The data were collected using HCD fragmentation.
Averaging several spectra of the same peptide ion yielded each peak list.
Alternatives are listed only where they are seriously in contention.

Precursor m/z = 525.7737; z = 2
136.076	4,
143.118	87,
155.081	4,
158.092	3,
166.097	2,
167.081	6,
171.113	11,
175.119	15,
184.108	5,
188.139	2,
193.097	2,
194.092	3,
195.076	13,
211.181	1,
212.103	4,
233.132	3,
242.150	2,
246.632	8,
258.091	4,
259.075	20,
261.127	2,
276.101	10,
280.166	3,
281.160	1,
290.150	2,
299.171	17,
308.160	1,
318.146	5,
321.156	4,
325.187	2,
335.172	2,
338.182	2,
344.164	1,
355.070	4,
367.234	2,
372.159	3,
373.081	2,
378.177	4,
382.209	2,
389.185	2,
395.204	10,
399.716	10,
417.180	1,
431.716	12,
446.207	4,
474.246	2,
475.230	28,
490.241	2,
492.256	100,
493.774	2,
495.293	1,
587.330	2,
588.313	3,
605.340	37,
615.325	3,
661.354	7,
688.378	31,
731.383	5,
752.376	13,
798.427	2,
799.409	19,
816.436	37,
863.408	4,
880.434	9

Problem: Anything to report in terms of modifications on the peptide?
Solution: Affirmative: oxidation on M4.

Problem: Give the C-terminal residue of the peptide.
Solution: R (arginine).

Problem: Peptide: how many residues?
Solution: Residue count: 9.

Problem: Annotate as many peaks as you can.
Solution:
175.119,y1 +R
338.182,y2 +Y
395.204,y3 +G
492.256,y4 +P
246.632,y4^2
605.340,y5 +L
752.376,y6 +M[Oxidation]
880.434,y7 +Q
171.113,b2 +GI
299.171,b3 +Q
446.207,b4 +M[Oxidation]
158.092,y1-NH3
321.156,y2-NH3
378.177,y3-NH3
474.246,y4-H2O
475.230,y4-NH3
588.313,y5-NH3
688.378,y6-CH4SO
816.436,y7-CH4SO
863.408,y7-NH3
281.160,b3-H2O
382.209,b4-CH4SO
495.293,b5-CH4SO
143.118,a2
493.774,parent-CH4SO^2
155.081,internal-PG
233.132,internal-M[Oxidation]L-CO
242.150,internal-IQ
261.127,internal-M[Oxidation]L
276.101,internal-QM[Oxidation]
318.146,internal-PGY
389.185,internal-IQM[Oxidation]
136.076,Imm-Y

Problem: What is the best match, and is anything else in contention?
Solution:
1. GIQM[Oxidation]LPGYR 0.99

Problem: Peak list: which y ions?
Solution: y1, y2, y3, y4, y5, y6 and y7.

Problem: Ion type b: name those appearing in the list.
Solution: b2, b3 and b4.

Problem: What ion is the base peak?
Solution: mz=492.256; ion=y4; description=the last 4 residues (PGYR), charge 1+